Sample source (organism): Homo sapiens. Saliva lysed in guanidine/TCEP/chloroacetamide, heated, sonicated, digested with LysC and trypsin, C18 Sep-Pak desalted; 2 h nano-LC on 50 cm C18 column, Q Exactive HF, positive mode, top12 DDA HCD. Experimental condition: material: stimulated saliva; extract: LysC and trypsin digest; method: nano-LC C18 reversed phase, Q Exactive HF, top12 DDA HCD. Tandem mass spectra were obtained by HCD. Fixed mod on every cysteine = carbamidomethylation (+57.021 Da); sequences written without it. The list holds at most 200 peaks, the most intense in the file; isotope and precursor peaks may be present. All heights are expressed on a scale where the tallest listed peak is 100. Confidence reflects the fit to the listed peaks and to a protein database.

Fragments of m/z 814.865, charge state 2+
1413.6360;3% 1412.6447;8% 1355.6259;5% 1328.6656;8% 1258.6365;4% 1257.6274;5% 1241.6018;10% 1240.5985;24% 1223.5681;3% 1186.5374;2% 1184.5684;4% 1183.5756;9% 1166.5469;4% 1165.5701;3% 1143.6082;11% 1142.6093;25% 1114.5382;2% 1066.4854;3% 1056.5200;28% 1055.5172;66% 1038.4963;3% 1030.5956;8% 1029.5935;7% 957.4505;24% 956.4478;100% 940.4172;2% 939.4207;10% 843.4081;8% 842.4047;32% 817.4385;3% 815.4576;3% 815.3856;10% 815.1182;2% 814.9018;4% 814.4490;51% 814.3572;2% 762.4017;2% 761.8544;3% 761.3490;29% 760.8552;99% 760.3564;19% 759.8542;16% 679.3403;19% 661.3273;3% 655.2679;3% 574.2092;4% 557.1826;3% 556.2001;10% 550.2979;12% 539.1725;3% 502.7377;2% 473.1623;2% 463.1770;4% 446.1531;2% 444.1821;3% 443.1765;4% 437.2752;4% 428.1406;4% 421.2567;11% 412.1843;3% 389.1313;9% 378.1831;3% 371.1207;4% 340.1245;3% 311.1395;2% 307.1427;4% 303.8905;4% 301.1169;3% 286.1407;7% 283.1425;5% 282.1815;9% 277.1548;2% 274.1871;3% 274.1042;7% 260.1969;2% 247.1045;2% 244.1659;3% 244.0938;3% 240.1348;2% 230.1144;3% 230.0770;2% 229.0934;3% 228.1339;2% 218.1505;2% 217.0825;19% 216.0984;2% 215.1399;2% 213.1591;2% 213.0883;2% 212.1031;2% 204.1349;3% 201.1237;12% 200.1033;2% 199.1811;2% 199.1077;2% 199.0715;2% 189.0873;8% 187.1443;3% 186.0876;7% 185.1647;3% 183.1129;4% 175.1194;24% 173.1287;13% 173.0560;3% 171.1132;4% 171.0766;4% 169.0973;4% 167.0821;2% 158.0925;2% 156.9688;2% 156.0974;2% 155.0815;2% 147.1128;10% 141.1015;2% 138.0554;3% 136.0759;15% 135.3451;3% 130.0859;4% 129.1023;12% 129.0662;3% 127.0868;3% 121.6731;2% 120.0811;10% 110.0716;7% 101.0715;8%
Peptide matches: {"TDGDGQVNYEEFVR": "confident"}
Modifications: none
Molecular formula: C69H101N19O27
Matched intensity: 51%
Bond coverage: 12 of 13
Organism: Homo sapiens
Peak assignments: y1 175.1194, y2 274.1871, y3 421.2567, y4 550.2979, y5 679.3403, y6 842.4047, y7 956.4478, y8 1055.5172, y9 1183.5756, y10 1240.5985, y11 1355.6259, y12 1412.6447, b2 217.0825, b3 274.1042, b4 389.1313, b5 446.1531, b6 574.2092, y1-NH3 158.0925, y5-H2O 661.3273, y7-NH3 939.4207, y8-NH3 1038.4963, y9-H2O 1165.5701, y9-NH3 1166.5469, y10-NH3 1223.5681, b2-H2O 199.0715, b4-H2O 371.1207, b5-H2O 428.1406, b6-H2O 556.2001, b6-NH3 557.1826, b7-H2O 655.2679, a2 189.0873, int DG 173.0560, int GQ 186.0876, int QV 228.1339, int GDG 230.0770, int DGQ 301.1169, Imm-Q 101.0715, Imm-F 120.0811, Imm-Y 136.0759, y6 M+1 843.4081, y7-NH3 M+1 940.4172, y7 M+1 957.4505, y8 M+1 1056.5200, y10 M+1 1241.6018, y12 M+1 1413.6360